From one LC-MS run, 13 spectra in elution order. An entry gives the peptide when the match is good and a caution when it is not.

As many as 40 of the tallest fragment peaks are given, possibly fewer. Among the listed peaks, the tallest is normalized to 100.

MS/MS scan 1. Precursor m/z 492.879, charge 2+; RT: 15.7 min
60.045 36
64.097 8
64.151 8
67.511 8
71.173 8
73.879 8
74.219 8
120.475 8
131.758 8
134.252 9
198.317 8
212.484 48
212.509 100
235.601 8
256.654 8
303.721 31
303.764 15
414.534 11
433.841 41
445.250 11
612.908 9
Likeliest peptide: no peptide assigned

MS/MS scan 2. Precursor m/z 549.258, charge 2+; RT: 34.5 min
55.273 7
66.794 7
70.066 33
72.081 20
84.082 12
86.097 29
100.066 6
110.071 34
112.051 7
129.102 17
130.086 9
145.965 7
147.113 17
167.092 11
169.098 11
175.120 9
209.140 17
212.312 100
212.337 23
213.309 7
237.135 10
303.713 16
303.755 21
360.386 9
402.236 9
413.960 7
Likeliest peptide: KVSSSDGMMR 60%
Fragment annotation:
- y1, 175.120
- b4, 402.236
- imm(V), 72.081
- imm(K-NH3), 84.082

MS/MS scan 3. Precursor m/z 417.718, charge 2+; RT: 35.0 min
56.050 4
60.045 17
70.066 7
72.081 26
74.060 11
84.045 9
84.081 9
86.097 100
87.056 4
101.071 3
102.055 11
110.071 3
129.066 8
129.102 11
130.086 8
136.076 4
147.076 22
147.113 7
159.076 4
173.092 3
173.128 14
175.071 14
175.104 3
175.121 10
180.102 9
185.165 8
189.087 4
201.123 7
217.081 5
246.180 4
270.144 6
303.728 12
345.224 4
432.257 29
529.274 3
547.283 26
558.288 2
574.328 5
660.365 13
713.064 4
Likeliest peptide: no reliable match

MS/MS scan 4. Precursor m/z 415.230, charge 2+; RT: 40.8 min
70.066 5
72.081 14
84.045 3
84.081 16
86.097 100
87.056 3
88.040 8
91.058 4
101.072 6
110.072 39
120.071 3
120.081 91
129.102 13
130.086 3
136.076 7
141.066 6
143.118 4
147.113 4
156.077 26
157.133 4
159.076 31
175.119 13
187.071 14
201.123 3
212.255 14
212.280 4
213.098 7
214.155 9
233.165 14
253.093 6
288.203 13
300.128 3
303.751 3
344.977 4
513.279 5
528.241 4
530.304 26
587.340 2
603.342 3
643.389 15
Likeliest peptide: DALNQLR 65%
Fragment annotation:
- y1, 175.119
- y2, 288.203
- y4, 530.304
- y5, 643.389
- b2, 187.071
- y4-NH3, 513.279
- a1, 88.040
- a2, 159.076
- imm(Q-NH3), 84.045
- imm(L/I), 86.097
- imm(N), 87.056
- imm(Q), 101.072

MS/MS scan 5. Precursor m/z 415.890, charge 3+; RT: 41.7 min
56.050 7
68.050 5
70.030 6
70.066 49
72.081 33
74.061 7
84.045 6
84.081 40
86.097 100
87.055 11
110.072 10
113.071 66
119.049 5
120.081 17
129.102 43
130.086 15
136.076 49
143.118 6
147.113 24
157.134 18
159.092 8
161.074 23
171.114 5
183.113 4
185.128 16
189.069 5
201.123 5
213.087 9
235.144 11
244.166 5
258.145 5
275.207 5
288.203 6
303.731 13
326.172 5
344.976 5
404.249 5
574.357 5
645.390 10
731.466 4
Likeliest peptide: GMNPDLETLKK 50%
Fragment annotation:
- y1, 147.113
- y1^2, 74.061
- y2, 275.207
- y6, 731.466
- b2, 189.069
- y1-H2O, 129.102
- y1-NH3, 130.086
- a2, 161.074
- internal PDL, 326.172
- imm(P), 70.066
- imm(E-H2O), 84.045
- imm(K-NH3), 84.081
- imm(L/I), 86.097
- imm(N), 87.055

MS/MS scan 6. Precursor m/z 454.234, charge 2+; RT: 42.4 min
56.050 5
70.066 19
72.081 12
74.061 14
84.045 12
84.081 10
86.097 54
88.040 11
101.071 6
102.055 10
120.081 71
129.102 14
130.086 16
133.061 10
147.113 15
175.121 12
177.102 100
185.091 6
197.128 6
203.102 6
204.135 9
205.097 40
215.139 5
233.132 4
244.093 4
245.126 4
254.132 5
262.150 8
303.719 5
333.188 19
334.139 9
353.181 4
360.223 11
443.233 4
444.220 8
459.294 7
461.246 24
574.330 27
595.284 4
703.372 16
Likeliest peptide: none found

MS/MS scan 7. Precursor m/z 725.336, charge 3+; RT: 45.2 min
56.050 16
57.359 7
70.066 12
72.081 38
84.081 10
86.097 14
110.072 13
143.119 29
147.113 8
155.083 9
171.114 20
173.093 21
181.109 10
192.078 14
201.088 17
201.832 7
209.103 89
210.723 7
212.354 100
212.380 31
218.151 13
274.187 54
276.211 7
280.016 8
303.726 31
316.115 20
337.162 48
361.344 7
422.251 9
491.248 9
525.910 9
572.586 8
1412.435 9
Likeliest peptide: AEDFM[Oxidation]AQQAENHGQLVDVR 30%
Fragment annotation:
- y2, 274.187
- b2, 201.088
- b3, 316.115
- a2, 173.093
- imm(V), 72.081
- imm(L/I), 86.097
- imm(H), 110.072

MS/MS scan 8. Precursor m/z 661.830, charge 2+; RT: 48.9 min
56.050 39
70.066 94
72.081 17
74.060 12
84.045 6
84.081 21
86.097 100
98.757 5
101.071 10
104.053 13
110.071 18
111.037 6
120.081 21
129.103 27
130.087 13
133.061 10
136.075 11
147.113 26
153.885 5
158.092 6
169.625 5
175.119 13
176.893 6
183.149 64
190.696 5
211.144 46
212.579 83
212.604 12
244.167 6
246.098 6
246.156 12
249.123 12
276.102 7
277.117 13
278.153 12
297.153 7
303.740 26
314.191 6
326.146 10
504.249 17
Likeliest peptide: LPIGYM[Oxidation]QPEMK 40%
Fragment annotation:
- y1, 147.113
- y2, 278.153
- y4, 504.249
- b2, 211.144
- y1-H2O, 129.103
- y1-NH3, 130.087
- a2, 183.149
- internal M[Oxidation]Q, 276.102
- imm(P), 70.066
- imm(E-H2O), 84.045
- imm(K-NH3), 84.081
- imm(L/I), 86.097
- imm(Q), 101.071
- imm(M), 104.053
- imm(Y), 136.075

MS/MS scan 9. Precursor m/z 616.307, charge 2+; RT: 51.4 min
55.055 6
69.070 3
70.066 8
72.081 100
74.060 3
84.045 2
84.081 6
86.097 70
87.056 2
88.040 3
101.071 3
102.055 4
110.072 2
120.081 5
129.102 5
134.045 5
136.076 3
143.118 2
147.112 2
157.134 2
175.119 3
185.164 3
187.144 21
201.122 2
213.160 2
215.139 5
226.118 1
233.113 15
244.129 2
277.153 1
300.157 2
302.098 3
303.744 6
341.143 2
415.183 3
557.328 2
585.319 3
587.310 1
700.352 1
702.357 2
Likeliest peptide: no confident match

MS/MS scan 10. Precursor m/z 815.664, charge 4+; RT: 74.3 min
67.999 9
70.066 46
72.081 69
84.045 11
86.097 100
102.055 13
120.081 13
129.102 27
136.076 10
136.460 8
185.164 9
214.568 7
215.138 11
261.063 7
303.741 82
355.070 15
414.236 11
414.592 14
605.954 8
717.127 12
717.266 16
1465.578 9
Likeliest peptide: none found

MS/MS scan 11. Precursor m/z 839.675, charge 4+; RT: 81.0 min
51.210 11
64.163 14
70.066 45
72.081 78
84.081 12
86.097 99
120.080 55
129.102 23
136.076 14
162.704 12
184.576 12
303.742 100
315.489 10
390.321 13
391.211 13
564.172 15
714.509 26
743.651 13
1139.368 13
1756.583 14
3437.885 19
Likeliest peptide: no peptide assigned

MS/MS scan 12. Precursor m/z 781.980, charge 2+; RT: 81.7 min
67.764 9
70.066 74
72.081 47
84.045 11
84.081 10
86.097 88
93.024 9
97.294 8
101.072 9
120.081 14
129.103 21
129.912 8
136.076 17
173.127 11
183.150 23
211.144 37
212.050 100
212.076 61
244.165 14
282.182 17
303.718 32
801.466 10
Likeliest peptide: IPLANAIIELALSPK 40%
Fragment annotation:
- y2, 244.165
- b2, 211.144
- y1-H2O, 129.103
- a2, 183.150
- internal PLA, 282.182
- imm(P), 70.066
- imm(E-H2O), 84.045
- imm(K-NH3), 84.081
- imm(L/I), 86.097

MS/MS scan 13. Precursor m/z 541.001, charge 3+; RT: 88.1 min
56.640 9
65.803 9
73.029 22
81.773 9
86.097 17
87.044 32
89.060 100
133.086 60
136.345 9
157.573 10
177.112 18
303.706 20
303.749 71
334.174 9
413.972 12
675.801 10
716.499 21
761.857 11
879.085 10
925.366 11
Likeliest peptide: unidentified

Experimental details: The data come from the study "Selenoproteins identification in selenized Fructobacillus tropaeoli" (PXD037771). The sample comes from Fructobacillus tropaeoli. Recorded for this sample: strain: CRL 2034; material: cell-free extract; medium: MRSf; time: 24 h growth; extract: size-exclusion chromatography selenium peak fraction, trypsin digest. The sample was digested using trypsin. These are HCD spectra acquired on Q Exactive HF.